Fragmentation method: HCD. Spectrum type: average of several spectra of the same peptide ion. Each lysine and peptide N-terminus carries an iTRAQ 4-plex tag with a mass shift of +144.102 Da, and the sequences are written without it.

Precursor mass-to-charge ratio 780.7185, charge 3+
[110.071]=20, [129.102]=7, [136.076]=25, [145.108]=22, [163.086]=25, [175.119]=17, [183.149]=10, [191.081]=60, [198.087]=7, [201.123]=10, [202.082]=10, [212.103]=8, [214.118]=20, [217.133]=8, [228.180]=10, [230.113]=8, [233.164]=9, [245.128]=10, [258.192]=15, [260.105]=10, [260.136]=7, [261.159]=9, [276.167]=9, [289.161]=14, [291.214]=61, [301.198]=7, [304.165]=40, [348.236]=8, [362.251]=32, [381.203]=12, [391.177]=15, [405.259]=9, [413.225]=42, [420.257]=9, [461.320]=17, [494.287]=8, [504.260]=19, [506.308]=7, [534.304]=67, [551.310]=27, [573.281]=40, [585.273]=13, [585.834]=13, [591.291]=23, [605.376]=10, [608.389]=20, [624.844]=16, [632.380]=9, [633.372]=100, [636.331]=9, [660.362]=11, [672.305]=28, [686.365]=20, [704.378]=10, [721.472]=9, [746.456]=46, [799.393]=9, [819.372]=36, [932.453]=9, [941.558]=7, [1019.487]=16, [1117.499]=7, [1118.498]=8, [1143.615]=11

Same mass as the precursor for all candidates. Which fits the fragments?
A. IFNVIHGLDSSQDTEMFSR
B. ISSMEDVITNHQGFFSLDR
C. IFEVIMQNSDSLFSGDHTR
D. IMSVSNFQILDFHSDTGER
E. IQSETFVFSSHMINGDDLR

Option C, IFEVIMQNSDSLFSGDHTR.

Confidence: almost certain, 99%
Fragment matches:
175.119	y1
276.167	y2
413.225	y3
585.273	y5
672.305	y6
819.372	y7
932.453	y8
1019.487	y9
258.192	b1
405.259	b2
534.304	b3
633.372	b4
746.456	b5
506.308	a3
605.376	a4
110.071	immonium H
145.108	whole tag